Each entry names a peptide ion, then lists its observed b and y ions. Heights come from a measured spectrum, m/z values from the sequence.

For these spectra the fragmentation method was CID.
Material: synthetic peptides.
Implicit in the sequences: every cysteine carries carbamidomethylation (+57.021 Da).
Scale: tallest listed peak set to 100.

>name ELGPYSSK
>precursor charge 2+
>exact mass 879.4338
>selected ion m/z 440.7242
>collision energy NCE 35
#, m/e, Relative, annotation
1, 147.113, 4, y1
2, 234.145, 47, y2
3, 243.134, 10, b2
4, 291.150, 30, y5^2
5, 300.155, 1, b3
6, 319.661, 76, y6^2
7, 321.177, 100, y3
8, 376.203, 1, y7^2
9, 397.208, 1, b4
10, 484.240, 24, y4
11, 560.271, 1, b5
12, 581.293, 16, y5
13, 638.314, 58, y6
14, 734.336, 1, b7
15, 751.398, 1, y7

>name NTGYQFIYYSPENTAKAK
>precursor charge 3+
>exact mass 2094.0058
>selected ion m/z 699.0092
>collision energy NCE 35
#, m/e, Relative, annotation
1, 216.098, 5, b2
2, 273.119, 1, b3
3, 316.690, 1, y6^2
4, 417.282, 1, y4
5, 429.738, 2, y8^2
6, 436.183, 1, b4
7, 473.254, 6, y9^2
8, 518.330, 1, y5
9, 554.785, 4, y10^2
10, 564.241, 1, b5
11, 632.373, 4, y6
12, 636.317, 8, y11^2
13, 692.859, 28, y12^2
14, 711.310, 1, b6
15, 761.415, 1, y7
16, 766.393, 17, y13^2
17, 824.394, 1, b7
18, 830.422, 21, y14^2
19, 858.468, 8, y8
20, 911.954, 11, y15^2
21, 939.439, 1, b16^2
22, 940.465, 100, y16^2
23, 945.500, 3, y9
24, 987.457, 2, b8
25, 990.989, 1, y17^2
26, 1108.563, 1, y10
27, 1237.552, 1, b10
28, 1271.627, 1, y11

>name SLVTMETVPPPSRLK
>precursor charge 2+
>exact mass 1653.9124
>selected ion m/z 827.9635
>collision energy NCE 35
#, m/e, Relative, annotation
1, 260.197, 1, y2
2, 300.192, 1, b3
3, 401.239, 1, b4
4, 416.298, 1, y3
5, 447.282, 1, y8^2
6, 503.330, 1, y4
7, 532.280, 2, b5
8, 562.327, 1, y10^2
9, 600.383, 2, y5
10, 661.323, 2, b6
11, 678.371, 3, y12^2
12, 697.436, 8, y6
13, 698.369, 2, b13^2
14, 727.905, 4, y13^2
15, 754.911, 1, b14^2
16, 762.370, 4, b7
17, 784.447, 4, y14^2
18, 794.488, 100, y7
19, 861.439, 3, b8
20, 893.557, 7, y8
21, 958.491, 1, b9
22, 994.604, 6, y9
23, 1055.544, 1, b10
24, 1123.647, 5, y10
25, 1152.597, 1, b11
26, 1239.629, 1, b12
27, 1254.688, 2, y11
28, 1355.735, 2, y12
29, 1395.730, 1, b13
30, 1454.804, 1, y13
31, 1508.814, 1, b14

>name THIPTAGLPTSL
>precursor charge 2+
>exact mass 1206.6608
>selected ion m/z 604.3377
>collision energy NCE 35
#, m/e, Relative, annotation
1, 219.134, 4, y2
2, 239.114, 3, b2
3, 320.182, 1, y3
4, 339.682, 1, b7^2
5, 352.198, 10, b3
6, 396.224, 1, b8^2
7, 417.234, 86, y4
8, 444.751, 2, b9^2
9, 449.251, 1, b4
10, 495.274, 4, b10^2
11, 530.318, 25, y5
12, 538.790, 13, b11^2
13, 550.298, 5, b5
14, 553.814, 1, y11^2
15, 587.340, 8, y6
16, 621.336, 6, b6
17, 658.377, 4, y7
18, 678.357, 2, b7
19, 759.425, 1, y8
20, 791.441, 100, b8
21, 856.477, 8, y9
22, 888.494, 1, b9
23, 969.562, 2, y10
24, 989.541, 6, b10
25, 1076.573, 2, b11
26, 1106.620, 1, y11

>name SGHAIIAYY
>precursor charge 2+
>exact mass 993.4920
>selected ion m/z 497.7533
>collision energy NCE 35
#, m/e, Relative, annotation
1, 182.081, 39, y1
2, 282.120, 1, b3
3, 290.166, 1, b6^2
4, 325.685, 1, b7^2
5, 345.145, 32, y2
6, 353.157, 1, b4
7, 407.216, 33, b8^2
8, 416.182, 10, y3
9, 425.727, 1, y7^2
10, 454.237, 1, y8^2
11, 466.241, 10, b5
12, 529.266, 6, y4
13, 579.325, 18, b6
14, 642.350, 1, y5
15, 650.362, 39, b7
16, 713.387, 1, y6
17, 813.425, 100, b8